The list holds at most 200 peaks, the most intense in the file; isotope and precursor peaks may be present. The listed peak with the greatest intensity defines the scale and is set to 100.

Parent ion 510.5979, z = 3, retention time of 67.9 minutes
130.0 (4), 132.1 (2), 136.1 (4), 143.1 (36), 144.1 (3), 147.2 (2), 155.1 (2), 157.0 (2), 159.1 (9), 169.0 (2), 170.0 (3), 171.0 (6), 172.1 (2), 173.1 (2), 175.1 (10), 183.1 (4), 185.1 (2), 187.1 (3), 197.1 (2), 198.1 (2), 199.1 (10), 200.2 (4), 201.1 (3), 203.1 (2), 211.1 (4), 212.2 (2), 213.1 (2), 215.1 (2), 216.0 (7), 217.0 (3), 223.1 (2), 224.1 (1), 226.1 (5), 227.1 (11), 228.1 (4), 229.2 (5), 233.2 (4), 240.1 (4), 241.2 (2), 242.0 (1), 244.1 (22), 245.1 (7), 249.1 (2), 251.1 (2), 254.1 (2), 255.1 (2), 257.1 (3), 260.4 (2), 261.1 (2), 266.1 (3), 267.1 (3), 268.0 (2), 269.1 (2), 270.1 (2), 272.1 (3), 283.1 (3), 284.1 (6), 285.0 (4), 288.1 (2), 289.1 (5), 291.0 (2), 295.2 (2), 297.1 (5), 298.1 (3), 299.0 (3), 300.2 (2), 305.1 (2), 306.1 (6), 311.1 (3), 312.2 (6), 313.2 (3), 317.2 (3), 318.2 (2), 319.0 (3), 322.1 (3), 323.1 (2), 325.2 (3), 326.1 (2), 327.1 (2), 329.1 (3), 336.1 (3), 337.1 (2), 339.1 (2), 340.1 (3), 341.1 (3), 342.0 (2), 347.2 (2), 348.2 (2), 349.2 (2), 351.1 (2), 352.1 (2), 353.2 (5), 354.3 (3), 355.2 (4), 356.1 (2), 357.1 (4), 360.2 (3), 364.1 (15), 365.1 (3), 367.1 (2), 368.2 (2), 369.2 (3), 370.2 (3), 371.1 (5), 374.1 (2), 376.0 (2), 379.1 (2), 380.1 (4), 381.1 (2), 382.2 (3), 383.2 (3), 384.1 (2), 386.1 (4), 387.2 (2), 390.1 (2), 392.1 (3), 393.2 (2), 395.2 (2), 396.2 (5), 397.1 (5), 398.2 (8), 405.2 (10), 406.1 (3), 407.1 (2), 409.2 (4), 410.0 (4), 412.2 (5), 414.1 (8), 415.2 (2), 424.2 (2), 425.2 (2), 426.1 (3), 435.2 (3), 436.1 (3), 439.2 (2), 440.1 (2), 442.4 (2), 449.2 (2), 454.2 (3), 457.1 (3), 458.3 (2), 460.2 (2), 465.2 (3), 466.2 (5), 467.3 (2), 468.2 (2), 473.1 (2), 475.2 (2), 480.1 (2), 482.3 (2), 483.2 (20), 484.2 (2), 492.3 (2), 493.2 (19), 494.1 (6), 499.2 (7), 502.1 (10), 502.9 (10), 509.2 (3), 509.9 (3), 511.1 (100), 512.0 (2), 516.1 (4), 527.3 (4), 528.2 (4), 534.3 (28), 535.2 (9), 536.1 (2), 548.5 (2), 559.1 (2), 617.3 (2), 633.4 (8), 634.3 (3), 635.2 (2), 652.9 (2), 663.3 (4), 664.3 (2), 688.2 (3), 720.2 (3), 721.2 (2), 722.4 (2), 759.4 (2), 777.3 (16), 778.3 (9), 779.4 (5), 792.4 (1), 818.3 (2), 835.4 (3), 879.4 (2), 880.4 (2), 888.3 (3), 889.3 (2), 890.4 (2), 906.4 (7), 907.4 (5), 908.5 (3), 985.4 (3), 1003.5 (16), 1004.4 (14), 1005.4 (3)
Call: GIGWLPEGSVEVMR (0.99)
Modified residues: none
Formula: C68H108N18O20S
Mass error: +0.7 ppm
Explained intensity: 26%
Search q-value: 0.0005
Protein: Nebulin (NEB, P20929)
Observed mass: 1528.772 Da
Residues the ladder does not order: G1-I2, G3-W4, G8-S9
Peak annotations:
143.1 a2
159.1 W immonium
171.0 b2
175.1 y1
289.1 y2-NH3
306.1 y2
396.2 b4-H2O
405.2 y3
406.1 y3 iso1
414.1 b4
415.2 b4 iso1
493.2 y9-H2O²⁺
502.1 y9²⁺
527.3 b5
534.3 y4
535.2 y4 iso1
633.4 y5
634.3 y5 iso1
777.3 y7
778.3 y7 iso1
906.4 y8
907.4 y8 iso1
1003.5 y9

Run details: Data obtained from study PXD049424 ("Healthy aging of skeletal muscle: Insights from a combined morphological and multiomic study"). The sample was taken from Homo sapiens. Sample details: material: skeletal muscle biopsy; clinical group: healthy (no neuromuscular disorder); extract: whole tissue protein lysate, tryptic digest. Proteolysis: trypsin. Spectra from Orbitrap Fusion Lumos, fragmentation method HCD. Fragment masses are of low resolution, good to about 0.5 m/z.